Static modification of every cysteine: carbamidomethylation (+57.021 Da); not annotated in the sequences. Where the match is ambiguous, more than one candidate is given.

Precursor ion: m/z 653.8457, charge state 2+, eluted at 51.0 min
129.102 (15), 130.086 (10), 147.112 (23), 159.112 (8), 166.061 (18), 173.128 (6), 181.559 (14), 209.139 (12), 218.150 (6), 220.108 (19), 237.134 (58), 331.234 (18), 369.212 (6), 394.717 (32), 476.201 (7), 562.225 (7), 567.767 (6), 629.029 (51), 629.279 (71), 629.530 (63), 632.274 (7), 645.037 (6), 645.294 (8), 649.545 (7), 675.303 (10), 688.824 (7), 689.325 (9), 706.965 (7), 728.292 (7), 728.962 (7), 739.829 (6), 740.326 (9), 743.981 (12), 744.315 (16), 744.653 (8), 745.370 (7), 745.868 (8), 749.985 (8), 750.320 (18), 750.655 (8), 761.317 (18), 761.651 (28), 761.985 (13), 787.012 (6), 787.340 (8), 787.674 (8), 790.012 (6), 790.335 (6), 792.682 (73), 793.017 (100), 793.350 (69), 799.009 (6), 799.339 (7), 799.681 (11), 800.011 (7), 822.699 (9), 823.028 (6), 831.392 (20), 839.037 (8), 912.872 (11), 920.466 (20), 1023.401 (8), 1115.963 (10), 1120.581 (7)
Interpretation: SVTVSNEIQTTK
ID confidence: 55%
Could also be: none of these (prob. 45%)
Precursor neutral mass: 1305.677 Da
Fragment ions:
mz,ion
147.112,y1+
920.466,y8+
1120.581,y10+
129.102,y1-H2O+
130.086,y1-NH3+
369.212,b4-H2O+
159.112,a2+

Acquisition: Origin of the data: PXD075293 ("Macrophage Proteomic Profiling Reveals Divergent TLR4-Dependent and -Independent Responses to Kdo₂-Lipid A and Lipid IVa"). This one is from Mus musculus. Immortalized mouse bone-marrow-derived macrophages were stimulated with hexa-acylated Kdo2-lipid A or tetra-acylated lipid IVa extracellularly, by transfection, or by Pam3CSK4 priming followed by transfection (non-canonical inflammasome stimulation), and profiled by label-free proteomics. These runs are a pilot comparing acyloxyacyl hydrolase (AOAH) knockout and wild-type macrophages under double stimulation with Kdo2-lipid A. The sample: strain: immortalized bone-marrow-derived macrophages (iBMDM); material: cells; genotype: AOAH knockout; treatment: Pam3CSK4 priming then transfected Kdo2-lipid A (double stimulation); time: 6 h priming then 24 h transfection. Proteins were digested with trypsin. Spectra from LTQ Orbitrap Elite, fragmentation method HCD.